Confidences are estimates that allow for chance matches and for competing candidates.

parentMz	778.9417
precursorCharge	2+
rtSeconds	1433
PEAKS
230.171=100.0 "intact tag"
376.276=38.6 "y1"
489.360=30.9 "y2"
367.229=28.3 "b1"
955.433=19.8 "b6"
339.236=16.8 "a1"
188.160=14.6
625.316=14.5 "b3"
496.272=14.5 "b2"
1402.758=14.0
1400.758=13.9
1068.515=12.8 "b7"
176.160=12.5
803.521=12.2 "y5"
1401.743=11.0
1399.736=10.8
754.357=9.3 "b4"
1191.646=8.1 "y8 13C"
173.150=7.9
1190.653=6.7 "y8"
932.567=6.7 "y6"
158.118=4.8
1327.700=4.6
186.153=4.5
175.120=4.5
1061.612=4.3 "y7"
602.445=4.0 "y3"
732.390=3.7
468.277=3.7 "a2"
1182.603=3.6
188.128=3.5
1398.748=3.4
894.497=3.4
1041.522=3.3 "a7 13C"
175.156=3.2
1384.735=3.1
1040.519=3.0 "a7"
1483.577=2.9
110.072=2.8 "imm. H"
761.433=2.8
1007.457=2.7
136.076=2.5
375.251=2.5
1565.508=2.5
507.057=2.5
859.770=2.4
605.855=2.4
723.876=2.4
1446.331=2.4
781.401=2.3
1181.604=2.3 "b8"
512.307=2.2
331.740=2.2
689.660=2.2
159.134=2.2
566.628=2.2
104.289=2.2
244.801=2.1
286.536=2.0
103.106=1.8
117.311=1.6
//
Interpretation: (tmt)-HEEESNILK(tmt) (0.99)
Monoisotopic mass: 1555.8612 Da
Share of listed intensity explained: 66%
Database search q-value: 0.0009
From protein: RB1-inducible coiled-coil protein 1 (Rb1cc1, Q9ESK9)
Residues: 1140-1148
Protein's organism: Mus musculus
Neutral mass: 1555.869 Da

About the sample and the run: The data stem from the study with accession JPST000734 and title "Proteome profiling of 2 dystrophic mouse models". The sample was sourced from Mus musculus. Recorded for this sample: strain: C57BL/6 background; material: tibialis anterior muscle; health: mixed: healthy and Duchenne muscular dystrophy models; time: 80 weeks of age; multiplexed genotypes: wild type, mdx, mdx52 (3 mice each); fraction: IEF fraction 62. Proteolysis: trypsin. Spectra were acquired by HCD fragmentation; the instrument was Q Exactive.